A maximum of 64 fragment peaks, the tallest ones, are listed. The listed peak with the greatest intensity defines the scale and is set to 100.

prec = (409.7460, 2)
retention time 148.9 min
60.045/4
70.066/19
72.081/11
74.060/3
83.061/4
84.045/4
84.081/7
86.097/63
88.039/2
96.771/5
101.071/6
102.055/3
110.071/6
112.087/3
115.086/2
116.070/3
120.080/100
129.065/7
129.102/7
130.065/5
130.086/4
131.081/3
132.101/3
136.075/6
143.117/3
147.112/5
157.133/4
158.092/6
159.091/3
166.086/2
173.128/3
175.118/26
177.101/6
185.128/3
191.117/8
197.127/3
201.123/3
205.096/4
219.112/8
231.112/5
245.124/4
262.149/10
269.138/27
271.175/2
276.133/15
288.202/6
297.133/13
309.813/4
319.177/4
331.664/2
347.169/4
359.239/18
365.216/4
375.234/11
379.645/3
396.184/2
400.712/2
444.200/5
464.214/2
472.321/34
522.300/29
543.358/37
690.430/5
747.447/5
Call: AGFALALR [0.50]; else AGFALAIR [0.50]
The I/L forms fit the peaks equally well.
Measured neutral mass: 817.477 Da
Fragment matches (first sequence): 175.118 [y1] | 288.202 [y2] | 359.239 [y3] | 472.321 [y4] | 543.358 [y5] | 690.430 [y6] | 747.447 [y7] | 129.065 [b2] | 276.133 [b3] | 347.169 [b4] | 158.092 [y1-NH3] | 271.175 [y2-NH3] | 101.071 [a2] | 319.177 [a4] | 157.133 [internal AL-CO] | 177.101 [internal GF-CO] | 185.128 [internal AL] | 191.117 [internal FA-CO] | 205.096 [internal GF] | 219.112 [internal FA] | 86.097 [Imm-L/I] | 112.087 [Imm-R-NH3] | 120.080 [Imm-F]

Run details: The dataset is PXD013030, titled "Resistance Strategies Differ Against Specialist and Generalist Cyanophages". Conditions of this sample: organism: Synechococcus; treatment: cyanophage infection. The digesting enzyme was trypsin. MS/MS on Q Exactive, fragmentation by HCD.